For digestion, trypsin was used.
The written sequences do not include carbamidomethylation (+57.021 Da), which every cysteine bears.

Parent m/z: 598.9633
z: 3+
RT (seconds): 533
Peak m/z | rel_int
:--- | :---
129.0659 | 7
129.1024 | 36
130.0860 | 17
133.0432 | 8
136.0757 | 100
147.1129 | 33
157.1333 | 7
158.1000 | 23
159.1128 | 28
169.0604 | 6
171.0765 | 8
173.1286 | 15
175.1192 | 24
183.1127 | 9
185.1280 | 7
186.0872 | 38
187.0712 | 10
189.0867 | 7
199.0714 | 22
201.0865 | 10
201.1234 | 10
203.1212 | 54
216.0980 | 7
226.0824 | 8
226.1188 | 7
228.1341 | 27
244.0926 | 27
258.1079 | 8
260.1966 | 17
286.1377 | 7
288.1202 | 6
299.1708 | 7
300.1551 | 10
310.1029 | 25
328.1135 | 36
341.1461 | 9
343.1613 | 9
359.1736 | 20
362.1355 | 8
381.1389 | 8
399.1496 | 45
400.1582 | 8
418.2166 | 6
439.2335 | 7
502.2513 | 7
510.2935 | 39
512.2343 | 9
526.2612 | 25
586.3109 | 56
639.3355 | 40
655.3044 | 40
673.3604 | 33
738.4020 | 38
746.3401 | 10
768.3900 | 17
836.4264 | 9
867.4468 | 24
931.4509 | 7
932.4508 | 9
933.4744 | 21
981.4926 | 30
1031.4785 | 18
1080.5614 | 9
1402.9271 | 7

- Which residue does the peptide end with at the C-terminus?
  Lysine, K.

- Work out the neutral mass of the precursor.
  Mass (neutral) 1793.868 Da, computed as (m/z − 1.00728) × 3.

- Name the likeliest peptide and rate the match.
  ESEALGQVNEVESYLK
Confidence in the match: secure

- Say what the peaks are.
  - y1, 147.11
- y2, 260.20
- y4, 510.29
- y5, 639.34
- y6, 738.40
- y7, 867.45
- y8, 981.49
- y9, 1080.56
- y1-H2O, 129.10
- y1-NH3, 130.09
- b2-H2O, 199.07
- b3-H2O, 328.11
- b4-H2O, 399.15
- b5-H2O, 512.23
- a2, 189.09
- internal-SEA, 288.12
- internal-LGQ, 299.17
- internal-VNE, 343.16
- immonium Y, 136.08

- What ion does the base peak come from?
  Assignment for m/z 136.0757: immonium Y, i.e. the immonium ion of tyrosine.

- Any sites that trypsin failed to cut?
  None were missed.

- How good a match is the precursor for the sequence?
  Computed m/z 598.9634, giving -0.1 ppm error.